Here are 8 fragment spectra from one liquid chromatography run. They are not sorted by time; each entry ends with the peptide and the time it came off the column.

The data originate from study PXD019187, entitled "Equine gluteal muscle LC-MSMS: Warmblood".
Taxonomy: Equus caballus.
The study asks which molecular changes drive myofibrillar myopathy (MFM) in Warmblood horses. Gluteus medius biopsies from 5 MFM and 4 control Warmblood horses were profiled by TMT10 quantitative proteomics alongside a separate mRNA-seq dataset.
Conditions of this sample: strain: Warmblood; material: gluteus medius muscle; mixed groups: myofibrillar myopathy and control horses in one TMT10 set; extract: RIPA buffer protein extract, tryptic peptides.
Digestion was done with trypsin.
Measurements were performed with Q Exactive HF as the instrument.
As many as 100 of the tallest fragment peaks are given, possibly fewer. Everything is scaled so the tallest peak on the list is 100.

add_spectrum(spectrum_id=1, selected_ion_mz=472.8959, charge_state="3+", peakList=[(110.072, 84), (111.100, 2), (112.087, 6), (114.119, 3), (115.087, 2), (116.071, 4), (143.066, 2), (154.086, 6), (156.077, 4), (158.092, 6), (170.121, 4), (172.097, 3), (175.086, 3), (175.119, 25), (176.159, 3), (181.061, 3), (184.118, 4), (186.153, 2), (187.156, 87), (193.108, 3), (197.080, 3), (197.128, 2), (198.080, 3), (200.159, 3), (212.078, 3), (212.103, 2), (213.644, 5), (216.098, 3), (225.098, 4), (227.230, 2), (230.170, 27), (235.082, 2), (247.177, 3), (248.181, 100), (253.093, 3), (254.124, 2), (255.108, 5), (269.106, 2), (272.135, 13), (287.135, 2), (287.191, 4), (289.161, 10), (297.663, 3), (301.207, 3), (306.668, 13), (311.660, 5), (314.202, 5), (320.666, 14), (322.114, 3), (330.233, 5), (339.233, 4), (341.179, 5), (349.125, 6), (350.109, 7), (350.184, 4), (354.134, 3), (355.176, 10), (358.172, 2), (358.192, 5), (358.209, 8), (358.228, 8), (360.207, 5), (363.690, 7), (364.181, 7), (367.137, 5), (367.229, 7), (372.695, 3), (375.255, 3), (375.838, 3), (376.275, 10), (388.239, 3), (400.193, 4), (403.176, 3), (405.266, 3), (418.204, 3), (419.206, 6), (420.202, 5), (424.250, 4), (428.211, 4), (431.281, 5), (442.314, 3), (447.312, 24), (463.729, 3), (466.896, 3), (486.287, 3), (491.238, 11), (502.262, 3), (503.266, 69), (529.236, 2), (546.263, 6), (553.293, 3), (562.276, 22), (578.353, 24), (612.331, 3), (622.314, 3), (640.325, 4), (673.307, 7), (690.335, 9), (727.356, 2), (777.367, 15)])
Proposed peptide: (tmt)-ASDHSQAAMNR - 99%
Matched peaks: 110.072 (Imm-H), 112.087 (Imm-R-NH3), 158.092 (y1-NH3), 175.119 (y1), 230.170 (intact tag), 272.135 (y2-NH3), 287.135 (internal-SQA), 289.161 (y2), 301.207 (b1), 311.660 (b4-H2O^2+), 320.666 (b4^2+), 355.176 (b5-H2O^2+), 358.172 (internal-SQAA), 364.181 (b5^2+), 388.239 (b2), 403.176 (y3-NH3), 419.206 (b6-H2O^2+), 420.202 (y3), 428.211 (b6^2+), 463.729 (b7^2+), 466.896 (parent-H2O^3+), 491.238 (y4), 503.266 (b3), 562.276 (y5), 612.331 (a4), 622.314 (b4-H2O), 640.325 (b4), 673.307 (y6-NH3), 690.335 (y6), 727.356 (b5), 777.367 (y7)
Eluted at 18.6 min

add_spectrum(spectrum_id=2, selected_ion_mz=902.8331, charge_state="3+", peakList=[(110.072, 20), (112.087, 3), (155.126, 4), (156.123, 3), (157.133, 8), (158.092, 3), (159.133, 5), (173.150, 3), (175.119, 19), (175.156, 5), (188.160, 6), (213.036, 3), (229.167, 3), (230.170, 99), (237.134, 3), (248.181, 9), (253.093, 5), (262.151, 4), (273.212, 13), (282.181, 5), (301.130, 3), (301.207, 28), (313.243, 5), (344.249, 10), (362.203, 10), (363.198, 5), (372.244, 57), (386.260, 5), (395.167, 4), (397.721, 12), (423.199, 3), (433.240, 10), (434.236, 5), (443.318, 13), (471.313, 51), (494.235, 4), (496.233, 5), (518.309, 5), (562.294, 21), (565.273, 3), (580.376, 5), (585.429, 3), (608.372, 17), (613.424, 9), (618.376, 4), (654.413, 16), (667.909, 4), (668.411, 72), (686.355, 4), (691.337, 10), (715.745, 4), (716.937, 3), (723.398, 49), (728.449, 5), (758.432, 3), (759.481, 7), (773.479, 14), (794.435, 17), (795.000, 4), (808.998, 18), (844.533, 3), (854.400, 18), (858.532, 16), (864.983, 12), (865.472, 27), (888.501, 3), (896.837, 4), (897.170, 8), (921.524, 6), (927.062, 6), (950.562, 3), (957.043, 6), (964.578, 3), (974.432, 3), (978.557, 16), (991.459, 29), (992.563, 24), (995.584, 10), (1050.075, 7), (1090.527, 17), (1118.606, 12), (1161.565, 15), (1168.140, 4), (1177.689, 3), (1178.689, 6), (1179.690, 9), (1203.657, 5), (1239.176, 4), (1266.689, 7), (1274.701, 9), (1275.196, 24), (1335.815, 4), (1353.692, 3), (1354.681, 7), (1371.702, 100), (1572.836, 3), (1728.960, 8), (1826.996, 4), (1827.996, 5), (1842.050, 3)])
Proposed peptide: (tmt)-AAVHDAALK(tmt)PLAVHYEQATSR - 99%
Matched peaks: 110.072 (Imm-H), 112.087 (Imm-R-NH3), 158.092 (y1-NH3), 175.119 (y1), 230.170 (intact tag), 237.134 (internal-VH), 253.093 (internal-HD), 262.151 (y2), 273.212 (a1), 282.181 (internal-PLA), 301.130 (internal-HY), 301.207 (b1), 344.249 (a2), 362.203 (b5^2+), 363.198 (y3), 372.244 (b2), 395.167 (internal-HDAA), 397.721 (b6^2+), 423.199 (internal-AVHD), 433.240 (b7^2+), 434.236 (y4), 443.318 (a3), 471.313 (b3), 496.233 (y8^2+), 518.309 (internal-PLAVH), 562.294 (y5), 580.376 (a4), 608.372 (b4), 613.424 (internal-AALK(tmt)), 668.411 (b9^2+), 686.355 (y12^2+), 691.337 (y6), 716.937 (b10^2+), 723.398 (b5), 773.479 (b11^2+), 794.435 (b6), 808.998 (b12^2+), 854.400 (y7), 858.532 (b13^2+), 864.983 (y13^2+), 865.472 (b7), 896.837 (parent-H2O^3+), 897.170 (parent-NH3^3+), 921.524 (y14^2+), 927.062 (b14^2+), 950.562 (a8), 957.043 (y15^2+), 974.432 (y8-NH3), 978.557 (b8), 991.459 (y8), 992.563 (y16^2+), 1050.075 (y17^2+), 1090.527 (y9), 1118.606 (y18^2+), 1161.565 (y10), 1168.140 (y19^2+), 1203.657 (y20^2+), 1335.815 (b9), 1353.692 (y12-H2O), 1354.681 (y12-NH3), 1371.702 (y12), 1728.960 (y13), 1842.050 (y14)
Eluted at 49.4 min

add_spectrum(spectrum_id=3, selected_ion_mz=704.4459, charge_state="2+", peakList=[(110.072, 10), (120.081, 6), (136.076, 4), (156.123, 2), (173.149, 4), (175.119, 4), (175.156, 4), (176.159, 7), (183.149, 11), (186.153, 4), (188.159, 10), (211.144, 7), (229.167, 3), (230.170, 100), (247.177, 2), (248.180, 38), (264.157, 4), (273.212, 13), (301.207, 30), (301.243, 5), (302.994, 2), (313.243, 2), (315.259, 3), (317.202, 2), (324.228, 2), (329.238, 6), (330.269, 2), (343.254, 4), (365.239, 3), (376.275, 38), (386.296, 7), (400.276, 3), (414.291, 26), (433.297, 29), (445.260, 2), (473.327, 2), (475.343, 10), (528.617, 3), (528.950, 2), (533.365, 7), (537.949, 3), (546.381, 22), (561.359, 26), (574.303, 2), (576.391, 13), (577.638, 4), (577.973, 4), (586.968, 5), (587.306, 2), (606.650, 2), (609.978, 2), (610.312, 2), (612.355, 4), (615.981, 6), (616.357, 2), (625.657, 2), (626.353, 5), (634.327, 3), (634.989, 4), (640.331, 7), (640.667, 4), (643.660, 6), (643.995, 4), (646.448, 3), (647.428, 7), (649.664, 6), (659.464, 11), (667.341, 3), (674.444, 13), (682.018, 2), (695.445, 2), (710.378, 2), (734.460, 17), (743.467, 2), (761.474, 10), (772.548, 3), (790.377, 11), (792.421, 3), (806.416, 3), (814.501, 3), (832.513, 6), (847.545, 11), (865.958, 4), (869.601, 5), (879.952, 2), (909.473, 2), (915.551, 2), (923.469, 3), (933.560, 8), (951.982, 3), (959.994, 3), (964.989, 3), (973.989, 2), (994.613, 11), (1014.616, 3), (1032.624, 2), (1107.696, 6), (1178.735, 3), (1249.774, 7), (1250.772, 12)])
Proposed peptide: (tmt)-ALFLSATVK(tmt) - 99%
Matched peaks: 120.081 (Imm-F), 230.170 (intact tag), 273.212 (a1), 301.207 (b1), 376.275 (y1), 386.296 (a2), 414.291 (b2), 475.343 (y2), 533.365 (a3), 561.359 (b3), 576.391 (y3), 646.448 (a4), 647.428 (y4), 674.444 (b4), 695.445 (parent-H2O^2+), 734.460 (y5), 743.467 (b5-H2O), 761.474 (b5), 814.501 (b6-H2O), 832.513 (b6), 847.545 (y6), 915.551 (b7-H2O), 933.560 (b7), 994.613 (y7), 1014.616 (b8-H2O), 1032.624 (b8), 1107.696 (y8)
Eluted at 72.3 min

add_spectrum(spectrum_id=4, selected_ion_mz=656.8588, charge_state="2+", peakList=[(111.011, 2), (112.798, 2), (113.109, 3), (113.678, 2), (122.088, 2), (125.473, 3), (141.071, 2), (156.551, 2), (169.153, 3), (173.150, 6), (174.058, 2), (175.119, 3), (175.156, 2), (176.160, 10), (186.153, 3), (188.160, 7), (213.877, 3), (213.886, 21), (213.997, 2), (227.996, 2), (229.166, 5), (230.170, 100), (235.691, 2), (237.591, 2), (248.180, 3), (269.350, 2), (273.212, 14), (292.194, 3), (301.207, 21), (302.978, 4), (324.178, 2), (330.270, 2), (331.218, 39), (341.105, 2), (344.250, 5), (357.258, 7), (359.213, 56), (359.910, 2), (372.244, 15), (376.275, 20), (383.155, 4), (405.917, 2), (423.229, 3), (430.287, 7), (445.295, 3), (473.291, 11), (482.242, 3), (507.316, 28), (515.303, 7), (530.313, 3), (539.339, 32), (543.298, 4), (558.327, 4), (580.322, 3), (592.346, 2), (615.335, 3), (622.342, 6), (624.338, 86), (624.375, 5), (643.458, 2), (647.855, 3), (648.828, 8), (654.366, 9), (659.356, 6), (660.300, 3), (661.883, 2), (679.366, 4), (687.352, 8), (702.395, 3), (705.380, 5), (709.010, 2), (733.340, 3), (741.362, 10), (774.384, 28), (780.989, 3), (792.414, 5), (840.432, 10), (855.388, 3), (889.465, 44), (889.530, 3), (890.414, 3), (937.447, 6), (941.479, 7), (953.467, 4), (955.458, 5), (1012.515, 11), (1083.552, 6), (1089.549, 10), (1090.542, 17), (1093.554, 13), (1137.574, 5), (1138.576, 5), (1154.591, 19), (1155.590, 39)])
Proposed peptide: (tmt)-AATGEDYK(tmt) - 99%
Matched peaks: 230.170 (intact tag), 273.212 (a1), 301.207 (b1), 344.250 (a2), 372.244 (b2), 376.275 (y1), 445.295 (a3), 473.291 (b3), 530.313 (b4), 539.339 (y2), 647.855 (parent-H2O^2+), 654.366 (y3), 659.356 (b5), 774.384 (b6), 840.432 (y5), 937.447 (b7), 941.479 (y6), 1012.515 (y7)
Eluted at 37.6 min

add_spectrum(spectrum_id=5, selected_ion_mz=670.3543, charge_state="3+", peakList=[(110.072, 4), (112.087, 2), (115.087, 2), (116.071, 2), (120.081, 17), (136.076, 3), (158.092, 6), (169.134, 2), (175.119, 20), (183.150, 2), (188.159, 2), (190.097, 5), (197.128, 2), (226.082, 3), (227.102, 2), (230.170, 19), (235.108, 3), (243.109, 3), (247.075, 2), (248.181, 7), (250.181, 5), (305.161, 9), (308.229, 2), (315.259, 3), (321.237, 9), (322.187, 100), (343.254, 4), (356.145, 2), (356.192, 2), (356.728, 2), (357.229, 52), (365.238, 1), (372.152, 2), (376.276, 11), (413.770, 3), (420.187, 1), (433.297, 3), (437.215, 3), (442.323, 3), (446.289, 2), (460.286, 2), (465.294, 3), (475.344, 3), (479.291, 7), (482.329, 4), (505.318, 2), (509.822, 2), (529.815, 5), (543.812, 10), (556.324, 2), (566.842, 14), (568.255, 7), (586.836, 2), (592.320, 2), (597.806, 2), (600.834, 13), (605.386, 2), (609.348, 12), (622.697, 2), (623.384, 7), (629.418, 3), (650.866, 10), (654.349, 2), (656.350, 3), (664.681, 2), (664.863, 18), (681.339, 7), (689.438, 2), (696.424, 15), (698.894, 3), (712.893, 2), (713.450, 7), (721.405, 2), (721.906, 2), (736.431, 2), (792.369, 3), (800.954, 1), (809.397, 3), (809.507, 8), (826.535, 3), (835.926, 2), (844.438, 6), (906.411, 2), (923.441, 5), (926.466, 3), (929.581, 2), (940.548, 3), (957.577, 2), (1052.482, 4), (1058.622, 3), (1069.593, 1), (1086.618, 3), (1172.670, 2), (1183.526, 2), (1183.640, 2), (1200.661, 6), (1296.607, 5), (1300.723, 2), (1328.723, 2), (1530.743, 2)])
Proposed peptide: (tmt)-IRVDIMENQIMDFR - 99%
Matched peaks: 112.087 (Imm-R-NH3), 120.081 (Imm-F), 158.092 (y1-NH3), 175.119 (y1), 230.170 (intact tag), 243.109 (internal-NQ), 247.075 (internal-MD), 250.181 (b2^2+), 305.161 (y2-NH3), 315.259 (a1), 322.187 (y2), 343.254 (b1), 356.192 (internal-NQI), 357.229 (b4^2+), 372.152 (internal-ENQ), 413.770 (b5^2+), 420.187 (y3-NH3), 437.215 (y3), 479.291 (b6^2+), 482.329 (b2-NH3), 543.812 (b7^2+), 568.255 (y4), 592.320 (b8-NH3^2+), 600.834 (b8^2+), 656.350 (b9-NH3^2+), 664.681 (parent-NH3^3+), 664.863 (b9^2+), 681.339 (y5), 696.424 (b4-NH3), 712.893 (b10-NH3^2+), 713.450 (b4), 721.405 (b10^2+), 721.906 (b10^2+ M+1), 792.369 (y6-NH3), 809.397 (y6), 809.507 (b5-NH3), 826.535 (b5), 835.926 (b12-NH3^2+), 844.438 (b12^2+), 906.411 (y7-NH3), 923.441 (y7), 929.581 (a6), 940.548 (b6-NH3), 957.577 (b6), 1052.482 (y8), 1058.622 (a7), 1069.593 (b7-NH3), 1086.618 (b7), 1172.670 (a8), 1183.526 (y9), 1183.640 (b8-NH3), 1200.661 (b8), 1296.607 (y10), 1300.723 (a9), 1328.723 (b9)
Eluted at 81.8 min

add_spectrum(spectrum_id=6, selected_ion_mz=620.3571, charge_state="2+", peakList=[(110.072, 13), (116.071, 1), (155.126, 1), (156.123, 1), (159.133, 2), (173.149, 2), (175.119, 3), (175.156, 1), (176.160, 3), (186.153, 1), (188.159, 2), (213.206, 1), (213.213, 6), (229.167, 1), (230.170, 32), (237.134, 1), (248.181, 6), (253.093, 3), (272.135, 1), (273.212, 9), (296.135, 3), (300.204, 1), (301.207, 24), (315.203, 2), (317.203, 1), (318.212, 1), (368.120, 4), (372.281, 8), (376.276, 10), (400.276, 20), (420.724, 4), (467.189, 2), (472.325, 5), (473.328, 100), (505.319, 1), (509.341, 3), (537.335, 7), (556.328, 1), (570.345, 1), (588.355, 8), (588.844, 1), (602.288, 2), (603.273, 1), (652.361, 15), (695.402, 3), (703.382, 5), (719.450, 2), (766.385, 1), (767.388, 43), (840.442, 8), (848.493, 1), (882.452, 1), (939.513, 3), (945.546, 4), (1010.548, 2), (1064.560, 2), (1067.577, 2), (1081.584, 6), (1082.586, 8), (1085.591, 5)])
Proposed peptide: (tmt)-AVHDDPK(tmt) - 99%
Matched peaks: 110.072 (Imm-H), 230.170 (intact tag), 237.134 (internal-VH), 253.093 (internal-HD), 273.212 (a1), 301.207 (b1), 368.120 (internal-HDD), 372.281 (a2), 376.276 (y1), 400.276 (b2), 420.724 (y5^2+), 467.189 (internal-VHDD), 473.328 (y2), 509.341 (a3), 537.335 (b3), 570.345 (y3-H2O), 588.355 (y3), 652.361 (b4), 703.382 (y4), 767.388 (b5), 840.442 (y5), 939.513 (y6)
Eluted at 24.8 min

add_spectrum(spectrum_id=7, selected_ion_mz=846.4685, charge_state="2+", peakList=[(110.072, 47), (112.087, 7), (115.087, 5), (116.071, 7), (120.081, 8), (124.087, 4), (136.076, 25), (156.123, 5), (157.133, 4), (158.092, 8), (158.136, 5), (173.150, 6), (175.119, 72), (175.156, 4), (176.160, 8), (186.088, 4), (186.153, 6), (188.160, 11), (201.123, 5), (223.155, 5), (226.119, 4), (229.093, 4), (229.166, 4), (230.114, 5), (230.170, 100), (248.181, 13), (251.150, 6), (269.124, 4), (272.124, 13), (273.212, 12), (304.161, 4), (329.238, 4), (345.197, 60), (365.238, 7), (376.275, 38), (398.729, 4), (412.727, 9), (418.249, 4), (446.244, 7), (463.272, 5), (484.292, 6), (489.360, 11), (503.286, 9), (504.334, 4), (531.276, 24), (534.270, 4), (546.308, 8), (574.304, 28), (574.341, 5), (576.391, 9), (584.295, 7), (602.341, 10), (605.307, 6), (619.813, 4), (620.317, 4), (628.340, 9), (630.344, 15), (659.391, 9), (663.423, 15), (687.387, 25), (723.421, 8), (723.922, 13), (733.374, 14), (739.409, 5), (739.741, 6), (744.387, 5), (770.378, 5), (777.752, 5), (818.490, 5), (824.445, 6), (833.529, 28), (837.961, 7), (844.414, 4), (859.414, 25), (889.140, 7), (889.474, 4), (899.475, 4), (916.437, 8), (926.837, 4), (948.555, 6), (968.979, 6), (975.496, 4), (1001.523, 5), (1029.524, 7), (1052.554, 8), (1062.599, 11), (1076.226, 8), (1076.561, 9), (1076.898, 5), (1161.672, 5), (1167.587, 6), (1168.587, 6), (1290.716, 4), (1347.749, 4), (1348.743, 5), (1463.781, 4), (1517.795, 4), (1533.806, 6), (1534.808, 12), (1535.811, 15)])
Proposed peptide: (tmt)-DWVNDGLSSLK(tmt) - 99%
Matched peaks: 230.170 (intact tag), 345.197 (b1), 376.275 (y1), 489.360 (y2), 503.286 (a2), 531.276 (b2), 576.391 (y3), 630.344 (b3), 663.423 (y4), 744.387 (b4), 833.529 (y6), 837.961 (parent-NH3^2+), 859.414 (b5), 916.437 (b6), 948.555 (y7), 1001.523 (a7), 1029.524 (b7), 1062.599 (y8), 1161.672 (y9), 1347.749 (y10), 1348.743 (y10 M+1)
Eluted at 77.0 min

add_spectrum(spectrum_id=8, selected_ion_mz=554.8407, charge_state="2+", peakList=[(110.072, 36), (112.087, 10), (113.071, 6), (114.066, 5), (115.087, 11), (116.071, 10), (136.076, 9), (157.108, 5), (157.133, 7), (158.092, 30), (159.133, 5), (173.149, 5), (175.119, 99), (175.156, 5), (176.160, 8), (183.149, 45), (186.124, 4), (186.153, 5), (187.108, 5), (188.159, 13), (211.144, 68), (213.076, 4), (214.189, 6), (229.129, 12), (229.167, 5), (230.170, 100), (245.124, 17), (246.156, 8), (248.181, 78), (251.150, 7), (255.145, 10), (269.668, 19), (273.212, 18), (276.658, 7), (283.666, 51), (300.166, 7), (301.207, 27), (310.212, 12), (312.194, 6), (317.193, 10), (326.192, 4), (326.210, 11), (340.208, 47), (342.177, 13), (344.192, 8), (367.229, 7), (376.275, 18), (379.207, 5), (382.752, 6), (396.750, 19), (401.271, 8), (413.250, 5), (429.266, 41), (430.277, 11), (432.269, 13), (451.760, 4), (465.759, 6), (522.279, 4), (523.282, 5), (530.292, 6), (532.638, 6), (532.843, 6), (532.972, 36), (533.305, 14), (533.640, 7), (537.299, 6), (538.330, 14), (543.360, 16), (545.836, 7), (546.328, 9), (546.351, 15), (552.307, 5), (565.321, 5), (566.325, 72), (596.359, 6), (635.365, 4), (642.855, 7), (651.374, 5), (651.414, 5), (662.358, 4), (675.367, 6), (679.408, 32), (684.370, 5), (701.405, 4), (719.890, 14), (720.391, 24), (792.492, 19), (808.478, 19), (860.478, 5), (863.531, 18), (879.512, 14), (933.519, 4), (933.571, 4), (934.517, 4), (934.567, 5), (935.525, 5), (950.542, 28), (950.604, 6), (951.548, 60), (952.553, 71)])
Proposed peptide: (tmt)-AQHLLAAR - 99%
Matched peaks: 110.072 (Imm-H), 112.087 (Imm-R-NH3), 157.108 (y1-H2O), 158.092 (y1-NH3), 175.119 (y1), 229.129 (y2-NH3), 230.170 (intact tag), 246.156 (y2), 273.212 (a1), 300.166 (y3-NH3), 301.207 (b1), 317.193 (y3), 340.208 (b4^2+), 379.207 (internal-QHL), 396.750 (b5^2+), 401.271 (a2), 413.250 (y4-NH3), 429.266 (b2), 430.277 (y4), 432.269 (b6^2+), 538.330 (a3), 543.360 (y5), 545.836 (parent-H2O^2+), 546.328 (parent-NH3^2+), 566.325 (b3), 651.414 (a4), 679.408 (b4), 792.492 (b5), 808.478 (y7), 863.531 (b6), 934.567 (b7)
Eluted at 31.6 min